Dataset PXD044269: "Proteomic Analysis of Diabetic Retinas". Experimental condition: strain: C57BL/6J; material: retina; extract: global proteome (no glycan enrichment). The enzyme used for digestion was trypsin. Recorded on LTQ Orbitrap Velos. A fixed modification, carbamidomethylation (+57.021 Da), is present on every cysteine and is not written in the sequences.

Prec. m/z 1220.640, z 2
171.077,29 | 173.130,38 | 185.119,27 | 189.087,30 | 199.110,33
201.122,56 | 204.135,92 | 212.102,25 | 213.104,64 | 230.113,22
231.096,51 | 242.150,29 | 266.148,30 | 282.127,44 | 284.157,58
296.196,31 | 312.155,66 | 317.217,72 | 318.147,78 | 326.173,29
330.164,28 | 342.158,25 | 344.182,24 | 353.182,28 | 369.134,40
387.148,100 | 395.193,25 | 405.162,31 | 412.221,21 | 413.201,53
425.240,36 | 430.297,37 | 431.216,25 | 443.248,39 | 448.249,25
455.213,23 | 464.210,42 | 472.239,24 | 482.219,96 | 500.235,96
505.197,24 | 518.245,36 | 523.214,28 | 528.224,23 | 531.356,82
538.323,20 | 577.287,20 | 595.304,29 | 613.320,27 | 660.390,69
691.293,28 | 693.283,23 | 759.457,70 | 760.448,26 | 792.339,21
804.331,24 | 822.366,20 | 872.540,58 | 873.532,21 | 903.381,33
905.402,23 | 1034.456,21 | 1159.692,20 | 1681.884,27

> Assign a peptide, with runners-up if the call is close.
ISTESIQTYEETSVIVETLIGK 98%

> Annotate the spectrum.
  173.130 a2
  201.122 b2
  204.135 y2
  284.157 b3-H2O
  312.155 int. ESI-H2O
  317.217 y3
  330.164 int. ESI
  344.182 int. ETL
  405.162 int. STES
  413.201 b4-H2O
  430.297 y4
  431.216 b4
  443.248 int. IVET
  500.235 b5-H2O
  518.245 b5
  531.356 y5
  613.320 b6-H2O
  660.390 y6
  759.457 y7
  872.540 y8
  1159.692 y11
  1681.884 y15